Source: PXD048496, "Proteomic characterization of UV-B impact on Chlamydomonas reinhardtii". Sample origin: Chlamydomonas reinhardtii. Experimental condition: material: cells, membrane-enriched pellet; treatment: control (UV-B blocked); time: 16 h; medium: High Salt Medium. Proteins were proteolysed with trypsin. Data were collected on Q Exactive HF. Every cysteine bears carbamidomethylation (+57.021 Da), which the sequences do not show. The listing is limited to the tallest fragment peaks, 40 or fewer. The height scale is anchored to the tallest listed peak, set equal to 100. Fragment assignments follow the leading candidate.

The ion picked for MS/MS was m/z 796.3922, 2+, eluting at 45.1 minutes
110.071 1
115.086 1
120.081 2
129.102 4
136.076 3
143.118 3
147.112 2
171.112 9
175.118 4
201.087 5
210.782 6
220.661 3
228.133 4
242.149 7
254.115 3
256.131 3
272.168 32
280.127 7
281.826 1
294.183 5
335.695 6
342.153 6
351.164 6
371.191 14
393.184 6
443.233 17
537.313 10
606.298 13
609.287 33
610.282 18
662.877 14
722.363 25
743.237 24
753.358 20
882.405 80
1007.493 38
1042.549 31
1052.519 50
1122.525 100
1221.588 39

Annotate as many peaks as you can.
147.112 y1 +K
294.183 y2 +F
609.287 y5 +GEE
722.363 y6 +L
1007.493 y9 +GEV
1122.525 y10 +D
1221.588 y11 +V
171.112 b2 +VA
242.149 b3 +A
371.191 b4 +E
129.102 y1-H2O
143.118 a2
201.087 internal-AE
120.081 F immonium

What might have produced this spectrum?
VAAEVDGEVLGEEFK (confidence 99%)
Probable second peptide in the scan: QAPASSGIEFYGPNR, 2+, precursor 797.39. Ions: y1 175.118, y4 443.233, y5 606.298, y7 882.405, y9 1052.519